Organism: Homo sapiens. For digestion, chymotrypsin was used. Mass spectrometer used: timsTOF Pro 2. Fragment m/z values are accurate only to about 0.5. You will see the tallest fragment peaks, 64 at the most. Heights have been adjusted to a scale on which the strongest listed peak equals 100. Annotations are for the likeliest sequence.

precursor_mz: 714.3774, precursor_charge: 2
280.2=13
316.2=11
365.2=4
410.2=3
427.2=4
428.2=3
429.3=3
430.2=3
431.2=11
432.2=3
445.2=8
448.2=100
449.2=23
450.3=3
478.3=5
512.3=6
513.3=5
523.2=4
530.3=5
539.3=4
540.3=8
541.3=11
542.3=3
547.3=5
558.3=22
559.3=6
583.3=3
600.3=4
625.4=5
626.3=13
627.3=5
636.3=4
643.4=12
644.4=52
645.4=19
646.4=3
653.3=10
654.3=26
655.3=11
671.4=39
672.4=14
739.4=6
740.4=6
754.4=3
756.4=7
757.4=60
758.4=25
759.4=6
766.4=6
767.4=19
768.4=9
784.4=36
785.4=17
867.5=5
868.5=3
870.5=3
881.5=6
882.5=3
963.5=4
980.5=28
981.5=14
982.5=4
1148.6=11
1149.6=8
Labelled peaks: 280.2 -> y2 +FN, 448.2 -> y4 +PA, 547.3 -> y5 +V, 644.4 -> y6 +P, 757.4 -> y7 +L, 870.5 -> y8 +I, 445.2 -> b5, 558.3 -> b6 +L, 671.4 -> b7 +I, 784.4 -> b8 +L, 881.5 -> b9 +P, 980.5 -> b10 +V, 1148.6 -> b12 +PA, 430.2 -> y4-H2O, 431.2 -> y4-NH3, 626.3 -> y6-H2O, 739.4 -> y7-H2O, 427.2 -> b5-H2O, 540.3 -> b6-H2O, 541.3 -> b6-NH3, 653.3 -> b7-H2O, 654.3 -> b7-NH3, 766.4 -> b8-H2O, 767.4 -> b8-NH3, 963.5 -> b10-NH3, 643.4 -> a7, 756.4 -> a8, 432.2 -> y4-NH3 M+1, 449.2 -> y4 M+1, 542.3 -> b6-NH3 M+1, 559.3 -> b6 M+1, 645.4 -> y6 M+1, 655.3 -> b7-NH3 M+1, 672.4 -> b7 M+1, 758.4 -> y7 M+1, 768.4 -> b8-NH3 M+1, 785.4 -> b8 M+1, 882.5 -> b9 M+1, 981.5 -> b10 M+1, 1149.6 -> b12 M+1
Best candidate: AGNSDLILPVPAFN, 70% or AGNSEVILPVPAFN, 30%
Another sequence also explains some of the peaks.